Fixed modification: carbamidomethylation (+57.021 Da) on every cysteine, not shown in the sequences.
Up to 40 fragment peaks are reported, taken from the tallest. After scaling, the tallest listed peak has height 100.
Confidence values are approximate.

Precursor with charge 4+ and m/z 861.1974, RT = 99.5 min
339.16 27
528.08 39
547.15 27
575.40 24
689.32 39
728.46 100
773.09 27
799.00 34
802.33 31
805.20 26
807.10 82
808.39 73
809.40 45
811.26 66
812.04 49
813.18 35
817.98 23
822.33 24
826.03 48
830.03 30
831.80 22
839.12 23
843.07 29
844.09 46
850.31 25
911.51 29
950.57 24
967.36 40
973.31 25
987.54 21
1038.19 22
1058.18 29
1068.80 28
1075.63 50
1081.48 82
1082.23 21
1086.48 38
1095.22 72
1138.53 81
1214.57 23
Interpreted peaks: 575.40 y5 | 689.32 y6 | 802.33 y7 | 973.31 y18²⁺ | 987.54 y9 | 1138.53 y22²⁺ | 1214.57 y11
ID: TVPAAVPGITFLSGGQSEEEASVNLNAINTVDLK
Confidence in the match: weak

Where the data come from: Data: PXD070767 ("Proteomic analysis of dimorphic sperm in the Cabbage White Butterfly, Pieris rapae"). Species of origin: Pieris rapae rapae. The sample: health: wild-caught adult male. Protease for the digest: trypsin. Acquisition: CID on Orbitrap Fusion Lumos. Fragment tolerance: 0.5 m/z.